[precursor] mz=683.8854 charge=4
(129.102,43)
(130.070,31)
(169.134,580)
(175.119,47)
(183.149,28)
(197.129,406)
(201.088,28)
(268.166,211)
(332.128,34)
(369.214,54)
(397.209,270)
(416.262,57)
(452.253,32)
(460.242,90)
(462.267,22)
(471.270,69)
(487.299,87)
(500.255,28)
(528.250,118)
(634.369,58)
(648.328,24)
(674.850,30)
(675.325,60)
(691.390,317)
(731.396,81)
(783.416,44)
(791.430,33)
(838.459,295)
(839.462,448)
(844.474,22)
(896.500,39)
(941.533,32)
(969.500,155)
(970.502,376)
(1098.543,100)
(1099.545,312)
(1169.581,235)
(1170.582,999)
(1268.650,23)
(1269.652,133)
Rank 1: AKYVGLDAEETFKLLIPLGTIPESK 90%
PTMs: none; Precursor mass error: +2.8 ppm; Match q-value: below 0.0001; Precursor neutral mass: 2731.512 Da; Stretches of unproven order: A1-V4, G5-L14, G19-I21, P22-K25
Peak labels:
460.242: y4
731.396: y7
844.474: y8
941.533: y9
471.270: y9^2+
462.267: b4
783.416: b14^2+
896.500: b16^2+
129.102: y1-H2O

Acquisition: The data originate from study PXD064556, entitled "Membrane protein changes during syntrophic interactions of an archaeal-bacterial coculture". Organisms in this study: Nitratidesulfovibrio vulgaris str. Hildenborough and Methanococcus maripaludis S2. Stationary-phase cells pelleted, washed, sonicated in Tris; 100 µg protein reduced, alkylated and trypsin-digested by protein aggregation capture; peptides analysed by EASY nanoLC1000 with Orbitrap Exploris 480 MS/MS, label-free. Sample details: treatment: monoculture; material: whole cells; medium: CCMA medium, anaerobic, 37 °C; time: stationary phase. enzyme=trypsin. Note that the data were acquired on Orbitrap Exploris 480 with HCD fragmentation.